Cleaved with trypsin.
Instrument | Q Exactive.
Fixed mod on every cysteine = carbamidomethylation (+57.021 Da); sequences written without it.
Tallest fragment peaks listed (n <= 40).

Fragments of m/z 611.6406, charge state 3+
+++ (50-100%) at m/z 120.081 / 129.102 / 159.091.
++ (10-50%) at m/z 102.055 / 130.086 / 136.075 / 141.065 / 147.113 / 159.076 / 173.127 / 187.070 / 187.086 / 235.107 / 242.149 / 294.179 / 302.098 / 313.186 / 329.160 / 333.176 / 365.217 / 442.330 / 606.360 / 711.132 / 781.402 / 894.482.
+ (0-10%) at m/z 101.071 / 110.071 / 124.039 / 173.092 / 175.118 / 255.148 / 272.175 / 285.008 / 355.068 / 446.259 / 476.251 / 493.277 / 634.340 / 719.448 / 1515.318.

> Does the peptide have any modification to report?
No modification to report.

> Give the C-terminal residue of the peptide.
It is lysine (K).

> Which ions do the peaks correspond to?
147.113 is y1 +K | 294.179 is y2 +F | 365.217 is y3 +A | 493.277 is y4 +Q | 606.360 is y5 +L | 719.448 is y6 +I | 187.070 is b2 +GE | 302.098 is b3 +D | 129.102 is y1-H2O | 130.086 is y1-NH3 | 476.251 is y4-NH3 | 159.076 is a2 | 313.186 is internal-LQA | 101.071 is Imm-Q | 102.055 is Imm-E | 120.081 is Imm-F | 136.075 is Imm-Y

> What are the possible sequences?
* GEDFKEYGTSILQAFK - 0.99
Probably mixed in: AAWLFSTLGEK/2 at m/z 611.83, with 329.160 is b3 | 333.176 is y3 | 446.259 is y4 | 634.340 is y6